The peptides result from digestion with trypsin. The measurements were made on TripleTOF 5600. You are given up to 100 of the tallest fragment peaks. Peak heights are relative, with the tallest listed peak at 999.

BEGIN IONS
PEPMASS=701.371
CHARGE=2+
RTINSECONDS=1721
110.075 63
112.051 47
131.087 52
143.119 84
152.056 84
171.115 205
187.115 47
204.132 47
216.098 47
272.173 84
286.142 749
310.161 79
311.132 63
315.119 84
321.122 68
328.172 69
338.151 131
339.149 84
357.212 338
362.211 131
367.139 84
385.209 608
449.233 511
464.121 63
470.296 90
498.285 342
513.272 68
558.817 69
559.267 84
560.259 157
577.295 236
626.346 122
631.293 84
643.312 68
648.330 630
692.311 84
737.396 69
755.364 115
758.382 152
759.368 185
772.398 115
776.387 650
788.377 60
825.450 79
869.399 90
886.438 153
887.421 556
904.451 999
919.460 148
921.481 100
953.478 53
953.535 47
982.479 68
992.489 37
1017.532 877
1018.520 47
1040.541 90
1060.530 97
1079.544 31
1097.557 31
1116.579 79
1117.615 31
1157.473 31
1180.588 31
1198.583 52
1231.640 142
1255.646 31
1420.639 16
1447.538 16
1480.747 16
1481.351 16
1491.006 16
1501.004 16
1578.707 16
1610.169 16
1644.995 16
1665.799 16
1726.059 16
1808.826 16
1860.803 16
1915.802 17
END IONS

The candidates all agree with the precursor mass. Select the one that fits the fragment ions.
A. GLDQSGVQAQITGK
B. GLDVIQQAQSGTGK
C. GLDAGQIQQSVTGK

B
Matched fragment ions of the b and y series: 8 for A, 19 for B and 8 for C.

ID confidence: high, 99%
Assigned peaks: a2 at 143.119, b2 at 171.115, y2 at 204.132, internal-QS at 216.098, b3 at 286.142, a4 at 357.212, b4 at 385.209, y5 at 449.233, a5 at 470.296, b5 at 498.285, y6-NH3 at 560.259, y6 at 577.295, b6 at 626.346, y7-NH3 at 631.293, y7 at 648.330, b7-NH3 at 737.396, y8-H2O at 758.382, y8-NH3 at 759.368, y8 at 776.387, b8 at 825.450, y9-H2O at 886.438, y9-NH3 at 887.421, y9 at 904.451, y10 at 1017.532, b10 at 1040.541, b11-H2O at 1079.544, b11 at 1097.557, y11 at 1116.579, b12-H2O at 1180.588, b12 at 1198.583, y12 at 1231.640, b13 at 1255.646